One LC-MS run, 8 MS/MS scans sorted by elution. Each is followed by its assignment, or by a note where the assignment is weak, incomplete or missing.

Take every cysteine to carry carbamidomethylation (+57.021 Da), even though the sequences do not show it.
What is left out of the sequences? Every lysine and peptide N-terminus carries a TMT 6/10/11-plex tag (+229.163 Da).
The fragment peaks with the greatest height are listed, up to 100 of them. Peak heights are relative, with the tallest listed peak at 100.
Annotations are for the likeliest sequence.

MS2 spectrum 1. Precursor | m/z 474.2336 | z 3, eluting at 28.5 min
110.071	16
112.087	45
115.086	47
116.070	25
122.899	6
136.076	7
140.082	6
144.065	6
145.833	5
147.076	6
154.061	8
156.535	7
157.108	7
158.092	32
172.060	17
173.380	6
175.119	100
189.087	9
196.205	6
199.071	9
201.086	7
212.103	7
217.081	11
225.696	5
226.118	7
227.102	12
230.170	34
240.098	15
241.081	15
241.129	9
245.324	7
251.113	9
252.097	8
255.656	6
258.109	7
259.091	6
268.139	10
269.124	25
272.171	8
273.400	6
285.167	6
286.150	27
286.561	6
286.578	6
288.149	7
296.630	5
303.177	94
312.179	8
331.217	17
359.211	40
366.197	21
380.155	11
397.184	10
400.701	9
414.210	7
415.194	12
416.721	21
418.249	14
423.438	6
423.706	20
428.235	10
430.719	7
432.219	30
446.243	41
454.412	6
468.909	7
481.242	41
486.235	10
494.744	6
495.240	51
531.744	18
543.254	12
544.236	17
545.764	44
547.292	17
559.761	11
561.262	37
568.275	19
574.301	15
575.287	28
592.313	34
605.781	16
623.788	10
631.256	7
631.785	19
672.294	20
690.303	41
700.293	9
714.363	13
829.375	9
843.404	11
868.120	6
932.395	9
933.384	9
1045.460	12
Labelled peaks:
- imm(R-NH3), 112.09
- y1-H2O, 157.11
- y1-NH3, 158.09
- y1, 175.12
- SE-CO internal, 189.09
- SE-H2O internal, 199.07
- SE internal, 217.08
- cleaved tag, 230.17
- EQ-H2O internal, 240.10
- EE-H2O internal, 241.08
- EQ internal, 258.11
- EE internal, 259.09
- y2-H2O, 285.17
- y2-NH3, 286.15
- y2, 303.18
- a1, 331.22
- b1, 359.21
- b4^2, 366.20
- y3-H2O, 414.21
- y3-NH3, 415.19
- a2, 418.25
- y6^2, 423.71
- b2-H2O, 428.24
- b5^2, 430.72
- y3, 432.22
- b2, 446.24
- b6-H2O^2, 486.24
- b6^2, 495.24
- y8^2, 531.74
- y4-H2O, 543.25
- y4-NH3, 544.24
- a3, 547.29
- b7^2, 559.76
- y4, 561.26
- b3, 575.29
- b8^2, 623.79
- y5-H2O, 672.29
- y5, 690.30
- b4-NH3, 714.36
- y6-NH3, 829.38
- b5-NH3, 843.40
- y8-NH3, 1045.46
Sequence: ESEREEEQR - 99%

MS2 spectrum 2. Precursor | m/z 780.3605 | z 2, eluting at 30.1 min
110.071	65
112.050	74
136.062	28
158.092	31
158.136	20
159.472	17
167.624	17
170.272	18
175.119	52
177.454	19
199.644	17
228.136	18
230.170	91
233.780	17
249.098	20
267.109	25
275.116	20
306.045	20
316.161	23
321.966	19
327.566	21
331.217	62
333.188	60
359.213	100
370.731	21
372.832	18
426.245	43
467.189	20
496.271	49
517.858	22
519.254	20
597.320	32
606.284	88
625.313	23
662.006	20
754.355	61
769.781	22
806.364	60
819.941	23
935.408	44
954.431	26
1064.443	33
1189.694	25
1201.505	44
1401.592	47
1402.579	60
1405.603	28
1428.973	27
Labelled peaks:
- imm(H), 110.07
- y1-NH3, 158.09
- y1, 175.12
- cleaved tag, 230.17
- HE-H2O internal, 249.10
- HE internal, 267.11
- y3-NH3, 316.16
- a1, 331.22
- y3, 333.19
- b1, 359.21
- HEEA internal, 467.19
- b2, 496.27
- y5, 519.25
- a3, 597.32
- y6, 606.28
- b3, 625.31
- b4, 754.36
- y8, 806.36
- y9, 935.41
- b6, 954.43
- y10, 1064.44
- y11, 1201.51
Sequence: EHEEAESGEGTR - 99%

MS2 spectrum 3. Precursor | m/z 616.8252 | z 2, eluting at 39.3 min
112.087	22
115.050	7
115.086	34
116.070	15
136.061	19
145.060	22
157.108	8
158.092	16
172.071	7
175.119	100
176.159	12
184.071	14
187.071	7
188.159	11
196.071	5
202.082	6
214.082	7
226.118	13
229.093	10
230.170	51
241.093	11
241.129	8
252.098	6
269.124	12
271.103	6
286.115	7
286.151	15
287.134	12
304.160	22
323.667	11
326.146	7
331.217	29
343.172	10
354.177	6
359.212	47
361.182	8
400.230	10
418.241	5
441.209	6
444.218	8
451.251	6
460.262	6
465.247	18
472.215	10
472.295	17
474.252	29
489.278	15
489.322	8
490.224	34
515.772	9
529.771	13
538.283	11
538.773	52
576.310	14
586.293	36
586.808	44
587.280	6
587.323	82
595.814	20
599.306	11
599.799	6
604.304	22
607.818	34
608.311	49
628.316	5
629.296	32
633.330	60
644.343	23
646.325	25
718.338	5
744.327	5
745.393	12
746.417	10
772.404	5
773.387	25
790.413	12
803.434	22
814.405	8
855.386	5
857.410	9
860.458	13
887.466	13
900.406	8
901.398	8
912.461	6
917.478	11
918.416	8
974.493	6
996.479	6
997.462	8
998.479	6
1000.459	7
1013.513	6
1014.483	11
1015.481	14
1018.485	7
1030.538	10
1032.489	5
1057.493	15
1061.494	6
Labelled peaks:
- imm(R-NH3), 112.09
- y1-H2O, 157.11
- y1-NH3, 158.09
- y1, 175.12
- cleaved tag, 230.17
- y2-H2O, 286.15
- y2-NH3, 287.13
- y2, 304.16
- y5^2, 323.67
- a1, 331.22
- GER internal, 343.17
- b1, 359.21
- y3, 460.26
- b6^2, 465.25
- GERE internal, 472.22
- b2, 472.30
- b7^2, 529.77
- b3, 587.32
- parent-H2O^2, 607.82
- parent-NH3^2, 608.31
- y5-H2O, 628.32
- y5-NH3, 629.30
- b4, 644.34
- y5, 646.33
- y6-NH3, 744.33
- a5, 745.39
- b5, 773.39
- y7-NH3, 857.41
- b6-NH3, 912.46
Sequence: ELDGERER - 99%

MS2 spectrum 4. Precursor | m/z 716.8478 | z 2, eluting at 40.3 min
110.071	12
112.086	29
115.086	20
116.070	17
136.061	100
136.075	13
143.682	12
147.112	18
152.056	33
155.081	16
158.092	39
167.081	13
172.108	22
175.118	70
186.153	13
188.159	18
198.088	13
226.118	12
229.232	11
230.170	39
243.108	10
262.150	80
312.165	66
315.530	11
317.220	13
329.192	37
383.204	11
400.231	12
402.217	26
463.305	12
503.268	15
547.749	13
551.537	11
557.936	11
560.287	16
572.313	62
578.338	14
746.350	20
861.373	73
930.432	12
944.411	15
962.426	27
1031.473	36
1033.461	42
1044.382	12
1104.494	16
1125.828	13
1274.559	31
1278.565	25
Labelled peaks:
- imm(R-NH3), 112.09
- PG internal, 155.08
- y1-NH3, 158.09
- y1, 175.12
- APG internal, 226.12
- cleaved tag, 230.17
- y3-NH3, 312.17
- y3, 329.19
- y4-NH3, 383.20
- y4, 400.23
- b2, 402.22
- b3, 503.27
- b4, 560.29
- y6, 572.31
- b6, 746.35
- b7, 861.37
- y10, 930.43
- b8-H2O, 944.41
- b8, 962.43
- y11, 1031.47
- b9, 1033.46
- b10, 1104.49
Sequence: GDTGGEDTAAPGR - 99%

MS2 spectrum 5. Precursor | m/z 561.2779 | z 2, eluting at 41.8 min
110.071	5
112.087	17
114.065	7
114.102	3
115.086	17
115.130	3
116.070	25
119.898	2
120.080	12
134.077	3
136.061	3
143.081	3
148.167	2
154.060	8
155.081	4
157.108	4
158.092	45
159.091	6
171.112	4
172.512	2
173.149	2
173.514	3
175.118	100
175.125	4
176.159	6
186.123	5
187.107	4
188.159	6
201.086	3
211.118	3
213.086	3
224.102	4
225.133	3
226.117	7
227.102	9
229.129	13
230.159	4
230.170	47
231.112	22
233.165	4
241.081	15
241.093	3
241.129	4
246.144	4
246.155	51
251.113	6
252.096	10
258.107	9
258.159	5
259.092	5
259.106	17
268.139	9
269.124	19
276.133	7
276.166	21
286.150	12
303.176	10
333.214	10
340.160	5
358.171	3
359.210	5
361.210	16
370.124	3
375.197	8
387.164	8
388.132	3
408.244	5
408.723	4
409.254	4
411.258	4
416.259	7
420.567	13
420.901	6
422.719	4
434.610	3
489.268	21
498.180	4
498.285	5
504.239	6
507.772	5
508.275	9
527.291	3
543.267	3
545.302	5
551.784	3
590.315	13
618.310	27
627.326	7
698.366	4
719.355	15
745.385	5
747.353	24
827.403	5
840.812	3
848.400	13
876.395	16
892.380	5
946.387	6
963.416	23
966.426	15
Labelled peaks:
- imm(R-NH3), 112.09
- y1-H2O, 157.11
- y1-NH3, 158.09
- y1, 175.12
- y2-NH3, 229.13
- cleaved tag, 230.17
- y2, 246.16
- a1, 333.21
- y3-NH3, 358.17
- b1, 361.21
- EEE-H2O internal, 370.12
- y3, 375.20
- EEE internal, 388.13
- b2, 489.27
- y4, 504.24
- a3, 590.32
- b3, 618.31
- a4, 719.36
- b4, 747.35
- a5, 848.40
- b5, 876.40
Sequence: MQEEEAR - 98%

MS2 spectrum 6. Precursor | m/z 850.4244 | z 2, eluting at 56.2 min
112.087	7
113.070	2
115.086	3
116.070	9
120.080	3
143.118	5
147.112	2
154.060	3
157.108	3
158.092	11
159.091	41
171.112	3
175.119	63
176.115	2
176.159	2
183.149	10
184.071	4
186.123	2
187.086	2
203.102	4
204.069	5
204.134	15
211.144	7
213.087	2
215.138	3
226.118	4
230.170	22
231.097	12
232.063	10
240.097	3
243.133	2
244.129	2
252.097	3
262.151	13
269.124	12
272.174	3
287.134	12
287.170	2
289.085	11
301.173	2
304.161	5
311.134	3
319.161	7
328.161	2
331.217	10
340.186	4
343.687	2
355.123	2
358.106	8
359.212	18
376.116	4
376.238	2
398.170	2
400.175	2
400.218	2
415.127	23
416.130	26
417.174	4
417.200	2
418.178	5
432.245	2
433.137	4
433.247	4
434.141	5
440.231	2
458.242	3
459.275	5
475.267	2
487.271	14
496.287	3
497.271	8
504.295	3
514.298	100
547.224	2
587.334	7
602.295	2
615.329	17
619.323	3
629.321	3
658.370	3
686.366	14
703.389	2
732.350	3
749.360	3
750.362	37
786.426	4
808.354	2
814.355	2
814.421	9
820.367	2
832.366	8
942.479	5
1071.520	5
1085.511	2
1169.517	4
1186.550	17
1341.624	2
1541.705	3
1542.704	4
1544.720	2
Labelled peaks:
- imm(R-NH3), 112.09
- y1-H2O, 157.11
- y1-NH3, 158.09
- y1, 175.12
- PI-CO internal, 183.15
- PI internal, 211.14
- DP internal, 213.09
- IE-CO internal, 215.14
- cleaved tag, 230.17
- IE internal, 243.13
- y2-NH3, 287.13
- y2, 304.16
- QQA internal, 328.16
- a1, 331.22
- PIE internal, 340.19
- b1, 359.21
- y3-NH3, 400.22
- a2, 459.28
- b2, 487.27
- y4-H2O, 496.29
- y4-NH3, 497.27
- y4, 514.30
- a3, 587.33
- b3, 615.33
- y5, 629.32
- a4, 658.37
- b4, 686.37
- a5, 786.43
- b5, 814.42
- b6, 942.48
- b7, 1071.52
- y9, 1085.51
- b8-NH3, 1169.52
- b8, 1186.55
- y11, 1341.62
Sequence: EQQAQQEDPIER - 99%

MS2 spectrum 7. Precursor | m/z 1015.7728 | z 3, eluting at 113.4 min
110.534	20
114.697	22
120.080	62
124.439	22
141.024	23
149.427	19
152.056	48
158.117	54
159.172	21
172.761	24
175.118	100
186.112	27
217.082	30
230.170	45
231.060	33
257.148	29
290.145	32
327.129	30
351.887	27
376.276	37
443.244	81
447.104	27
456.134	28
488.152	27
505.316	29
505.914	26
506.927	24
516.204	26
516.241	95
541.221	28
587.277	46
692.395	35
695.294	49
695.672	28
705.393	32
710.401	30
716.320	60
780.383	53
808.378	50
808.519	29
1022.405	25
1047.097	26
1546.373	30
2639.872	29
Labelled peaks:
- imm(F), 120.08
- y1, 175.12
- cleaved tag, 230.17
- y2, 290.15
- b3-H3PO4, 443.24
- y4, 516.24
- b3, 541.22
- y5, 587.28
- b5, 695.29
- b6-H3PO4, 710.40
- y6, 716.32
- a6, 780.38
- b6, 808.38
Sequence: GSS[Phospho]PGIQDTLEAEDGAFETDEAPEDR - 70%; GS[Phospho]SPGIQDTLEAEDGAFETDEAPEDR - 20%

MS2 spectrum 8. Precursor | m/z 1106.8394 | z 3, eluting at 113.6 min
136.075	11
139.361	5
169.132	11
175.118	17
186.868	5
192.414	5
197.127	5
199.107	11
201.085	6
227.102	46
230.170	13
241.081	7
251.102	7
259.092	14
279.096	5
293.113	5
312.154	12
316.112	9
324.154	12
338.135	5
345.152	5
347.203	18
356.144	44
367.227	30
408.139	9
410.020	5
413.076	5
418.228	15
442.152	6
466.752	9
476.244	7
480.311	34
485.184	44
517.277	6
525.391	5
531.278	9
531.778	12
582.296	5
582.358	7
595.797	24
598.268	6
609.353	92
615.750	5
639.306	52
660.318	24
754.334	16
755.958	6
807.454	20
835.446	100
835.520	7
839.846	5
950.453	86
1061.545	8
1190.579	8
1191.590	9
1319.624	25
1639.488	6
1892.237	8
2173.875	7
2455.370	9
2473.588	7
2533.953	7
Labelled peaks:
- imm(Y), 136.08
- PV-CO internal, 169.13
- y1, 175.12
- PV internal, 197.13
- EP-CO internal, 199.11
- AE internal, 201.09
- EP internal, 227.10
- cleaved tag, 230.17
- EE-H2O internal, 241.08
- DY-CO internal, 251.10
- EE internal, 259.09
- DY internal, 279.10
- YE internal, 293.11
- DPV internal, 312.15
- AED internal, 316.11
- PEP internal, 324.15
- EPE-H2O internal, 338.14
- y3, 347.20
- EPE internal, 356.14
- b1, 367.23
- EDY internal, 408.14
- b5^2, 418.23
- b6^2, 466.75
- y4, 476.24
- b2, 480.31
- EPEE internal, 485.18
- b7^2, 531.28
- b8^2, 595.80
- PEEEI internal, 598.27
- b3, 609.35
- y5, 639.31
- b9^2, 660.32
- y6, 754.33
- a5, 807.45
- b5, 835.45
- y8, 950.45
- b7, 1061.55
- b8, 1190.58
- b8 M+1, 1191.59
- b9, 1319.62
Sequence: HLEPEPEEEIIAEDYDDDPVDYEATR - 99%

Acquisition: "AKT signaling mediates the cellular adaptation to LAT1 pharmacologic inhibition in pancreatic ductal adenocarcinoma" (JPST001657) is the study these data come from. Derived from Homo sapiens. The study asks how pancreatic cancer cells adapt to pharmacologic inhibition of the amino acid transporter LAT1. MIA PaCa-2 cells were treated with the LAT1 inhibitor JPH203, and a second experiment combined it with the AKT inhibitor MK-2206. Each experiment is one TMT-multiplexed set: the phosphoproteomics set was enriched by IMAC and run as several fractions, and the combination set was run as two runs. Experimental condition: strain: MIA PaCa-2; material: cells. Digested with trypsin. Measured on Q Exactive.